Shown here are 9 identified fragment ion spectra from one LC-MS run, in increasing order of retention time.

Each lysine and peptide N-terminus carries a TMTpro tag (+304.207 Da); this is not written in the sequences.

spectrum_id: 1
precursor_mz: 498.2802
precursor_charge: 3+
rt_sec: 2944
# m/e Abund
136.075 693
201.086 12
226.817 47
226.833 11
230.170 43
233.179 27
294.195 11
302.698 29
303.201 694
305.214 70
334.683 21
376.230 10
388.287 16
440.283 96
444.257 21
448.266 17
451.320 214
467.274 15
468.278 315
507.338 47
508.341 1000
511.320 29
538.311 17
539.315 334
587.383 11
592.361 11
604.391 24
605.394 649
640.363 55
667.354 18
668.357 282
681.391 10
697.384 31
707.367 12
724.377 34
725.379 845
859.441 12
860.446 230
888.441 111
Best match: YAEGYPGK 0.99
Elemental formula: C57[13C]14H107N11[15N]4O19
Assigned peaks:
y2 508.341
b4 725.379
y3++ 303.201
imm. Y 136.075
y3 605.394
b2 539.315
b1 468.278
b3 668.357
a5 860.446
y1 451.320
b5 888.441
a1 440.283
tag ion 305.214
a3 640.363
a4 697.384
a2 511.320
int(AE) 201.086
b4-H2O 707.367
y3-H2O 587.383

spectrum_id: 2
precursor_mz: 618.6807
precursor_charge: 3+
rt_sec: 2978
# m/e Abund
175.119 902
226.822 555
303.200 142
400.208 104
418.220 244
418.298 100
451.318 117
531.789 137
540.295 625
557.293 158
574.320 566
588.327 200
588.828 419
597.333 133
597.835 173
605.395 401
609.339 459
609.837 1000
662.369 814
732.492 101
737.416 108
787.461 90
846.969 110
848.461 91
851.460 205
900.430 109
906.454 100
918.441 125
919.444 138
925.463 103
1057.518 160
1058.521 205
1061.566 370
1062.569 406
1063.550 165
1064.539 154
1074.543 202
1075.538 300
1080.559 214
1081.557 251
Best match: TM(ox)LANPEATPGK 0.90
Elemental formula: C68[13C]14H138N16[15N]4O25S
Assigned peaks:
y3 605.395
b5 851.460
y3++ 303.200
y1 451.318
b4 737.416
b5-CH4SO 787.461

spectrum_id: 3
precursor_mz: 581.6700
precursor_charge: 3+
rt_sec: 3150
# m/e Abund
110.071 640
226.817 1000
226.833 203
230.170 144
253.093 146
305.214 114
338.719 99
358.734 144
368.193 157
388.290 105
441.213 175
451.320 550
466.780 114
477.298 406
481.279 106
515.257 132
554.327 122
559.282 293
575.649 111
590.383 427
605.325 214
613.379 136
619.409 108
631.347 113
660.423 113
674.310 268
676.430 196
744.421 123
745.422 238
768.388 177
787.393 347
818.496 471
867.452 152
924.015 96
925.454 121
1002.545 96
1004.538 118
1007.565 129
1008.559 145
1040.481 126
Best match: NEGYVVTPQK 0.95
Elemental formula: C66[13C]14H129N15[15N]4O23
Assigned peaks:
y1 451.320
b3 605.325
y3 676.430
b4 768.388
b5 867.452
tag ion 305.214
y3++ 338.719

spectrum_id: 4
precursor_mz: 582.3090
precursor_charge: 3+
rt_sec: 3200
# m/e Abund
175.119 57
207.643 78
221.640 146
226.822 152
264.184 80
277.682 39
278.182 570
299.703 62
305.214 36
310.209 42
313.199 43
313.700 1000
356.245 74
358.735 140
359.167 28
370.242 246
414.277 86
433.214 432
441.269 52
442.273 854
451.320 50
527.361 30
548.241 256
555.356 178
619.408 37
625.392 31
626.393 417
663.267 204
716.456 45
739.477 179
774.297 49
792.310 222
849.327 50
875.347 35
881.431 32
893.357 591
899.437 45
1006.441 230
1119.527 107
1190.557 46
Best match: HLALITEDDGNSR 0.99
Elemental formula: C67[13C]7H122N20[15N]2O26
Assigned peaks:
b3++ 313.700
b1 442.273
y8 893.357
b2++ 278.182
y4 433.214
b3 626.393
y5 548.241
b4++ 370.242
y9 1006.441
y7 792.310
y6 663.267
b4 739.477
b2 555.356
b1++ 221.640
y10 1119.527
a1 414.277
y1 175.119
y7-H2O 774.297
y11 1190.557
tag ion 305.214
y8-H2O 875.347
a2 527.361
y3-NH3 359.167

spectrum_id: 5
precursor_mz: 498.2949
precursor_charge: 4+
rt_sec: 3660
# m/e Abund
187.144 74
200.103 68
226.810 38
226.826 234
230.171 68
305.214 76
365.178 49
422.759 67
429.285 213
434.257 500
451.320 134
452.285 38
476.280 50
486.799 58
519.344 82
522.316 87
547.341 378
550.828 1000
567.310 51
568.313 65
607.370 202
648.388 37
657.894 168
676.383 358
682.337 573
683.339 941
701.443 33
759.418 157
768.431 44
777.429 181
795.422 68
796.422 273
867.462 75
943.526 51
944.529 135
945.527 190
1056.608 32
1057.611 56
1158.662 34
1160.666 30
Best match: ELETLGADLHKR 0.99
Elemental formula: C75[13C]14H150N20[15N]4O26
Assigned peaks:
y7++ 550.828
b1 434.257
b2 547.341
b3 676.383
y4++ 429.285
y8++ 607.370
b4 777.429
y9++ 657.894
b4-H2O 759.418
y6++ 522.316
a2 519.344
tag ion 305.214
y5++ 486.799
a3 648.388

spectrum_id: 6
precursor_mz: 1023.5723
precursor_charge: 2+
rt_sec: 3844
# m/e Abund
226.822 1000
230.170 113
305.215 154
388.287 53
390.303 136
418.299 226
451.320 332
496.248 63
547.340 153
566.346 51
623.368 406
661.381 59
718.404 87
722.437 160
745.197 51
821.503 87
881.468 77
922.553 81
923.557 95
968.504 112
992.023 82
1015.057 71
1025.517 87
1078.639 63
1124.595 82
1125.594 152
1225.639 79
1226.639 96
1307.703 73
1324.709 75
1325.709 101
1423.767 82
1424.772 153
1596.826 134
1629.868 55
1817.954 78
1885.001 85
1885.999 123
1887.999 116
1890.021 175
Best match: IEGGGYSGVTVVGDK 0.99
Elemental formula: C78[13C]14H150N18[15N]4O29
Assigned peaks:
y3 623.368
y1 451.320
b1 418.299
y4 722.437
tag ion 305.215
b2 547.340
y12-H2O 1424.772
a1 390.303
b7 968.504
b11 isotope 1325.709
b10 isotope 1226.639
y6 isotope 923.557
b5 718.404
y5 821.503
b8 1025.517
b9 1124.595
b12 1423.767
y6 922.553
b10 1225.639
b6 881.468
b11 1324.709
precursor-NH3++ 1015.057
y8 1078.639
b4 661.381
y2 566.346

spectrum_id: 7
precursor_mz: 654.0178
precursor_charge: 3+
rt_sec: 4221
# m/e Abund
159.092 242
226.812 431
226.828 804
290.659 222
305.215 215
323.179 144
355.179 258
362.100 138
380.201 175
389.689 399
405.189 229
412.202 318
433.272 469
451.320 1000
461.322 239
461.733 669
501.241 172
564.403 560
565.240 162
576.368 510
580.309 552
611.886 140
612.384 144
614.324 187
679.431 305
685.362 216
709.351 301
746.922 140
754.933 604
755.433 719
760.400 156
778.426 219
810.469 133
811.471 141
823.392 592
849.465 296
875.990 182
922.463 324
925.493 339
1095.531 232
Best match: GAM(ox)ENVIDMDLK 0.99
Elemental formula: C71[13C]14H144N16[15N]4O27S2
Assigned peaks:
y1 451.320
b5 823.392
y2 564.403
b3 580.309
b2 433.272
y5 925.493
b6 922.463
y3 679.431
b4 709.351
tag ion 305.215
int(DMD) 362.100
y4 810.469

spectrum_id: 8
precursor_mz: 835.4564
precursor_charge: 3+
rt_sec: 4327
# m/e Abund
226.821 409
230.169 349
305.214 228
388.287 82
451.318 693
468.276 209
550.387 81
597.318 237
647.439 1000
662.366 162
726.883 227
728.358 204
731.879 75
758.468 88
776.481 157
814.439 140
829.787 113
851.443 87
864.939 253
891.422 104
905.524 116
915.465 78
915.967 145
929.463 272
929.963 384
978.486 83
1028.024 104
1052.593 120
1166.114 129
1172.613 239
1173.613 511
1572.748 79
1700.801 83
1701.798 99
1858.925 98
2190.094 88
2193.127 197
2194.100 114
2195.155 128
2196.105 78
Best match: YEMYKEFEEPVK 0.99
Elemental formula: C98[13C]21H181N17[15N]6O32S
Assigned peaks:
y3 647.439
y1 451.318
b9++ isotope 929.963
b9++ 929.463
b8++ 864.939
b2 597.318
tag ion 305.214
b6++ 726.883
b1 468.276
b3 728.358
b5++ 662.366
y4 776.481
y6 1052.593
y5 905.524
b4 891.422
y4-H2O 758.468
y2 550.387

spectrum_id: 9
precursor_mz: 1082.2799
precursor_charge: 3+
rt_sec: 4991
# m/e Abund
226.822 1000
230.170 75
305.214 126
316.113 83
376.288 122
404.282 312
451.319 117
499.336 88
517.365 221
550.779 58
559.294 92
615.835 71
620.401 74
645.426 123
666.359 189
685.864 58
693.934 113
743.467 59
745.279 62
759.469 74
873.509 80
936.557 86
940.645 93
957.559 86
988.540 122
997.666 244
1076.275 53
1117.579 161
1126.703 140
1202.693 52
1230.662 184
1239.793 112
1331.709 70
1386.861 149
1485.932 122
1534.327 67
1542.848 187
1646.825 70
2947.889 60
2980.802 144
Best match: VIQNNDELTGEEIVFLEGGKK 0.99
Elemental formula: C126[13C]21H241N29[15N]6O45
Assigned peaks:
b1 404.282
y4 997.666
b2 517.365
b8 1230.662
b7 1117.579
y7 1386.861
y5 1126.703
tag ion 305.214
b3 645.426
y8 1485.932
b6 988.540
a1 376.288
y1 451.319
y7++ 693.934
y6 1239.793
y3 940.645
y4++ 499.336
y12++ 957.559
int(GEE) 316.113
b5 873.509
y6++ 620.401
b4 759.469
b12 1646.825
b9 1331.709
y8++ 743.467
precursor-H2O+++ 1076.275

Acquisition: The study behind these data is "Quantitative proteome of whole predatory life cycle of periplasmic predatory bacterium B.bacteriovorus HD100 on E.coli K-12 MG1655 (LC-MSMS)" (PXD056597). In terms of species, the sample is from Bdellovibrio bacteriovorus HD100. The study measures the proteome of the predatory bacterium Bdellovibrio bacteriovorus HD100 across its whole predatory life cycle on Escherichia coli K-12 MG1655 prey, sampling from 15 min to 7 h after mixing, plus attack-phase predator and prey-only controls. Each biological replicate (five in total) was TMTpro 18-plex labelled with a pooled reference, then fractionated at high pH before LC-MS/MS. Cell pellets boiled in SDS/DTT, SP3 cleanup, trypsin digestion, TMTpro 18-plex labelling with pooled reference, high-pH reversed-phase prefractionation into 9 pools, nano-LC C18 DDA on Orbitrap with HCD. Sample conditions: strain: HD100 and K-12 MG1655; material: cell pellet; genotype: wild type; medium: Ca/HEPES buffer. The protease here was trypsin. Note that the instrument was Orbitrap Fusion Lumos.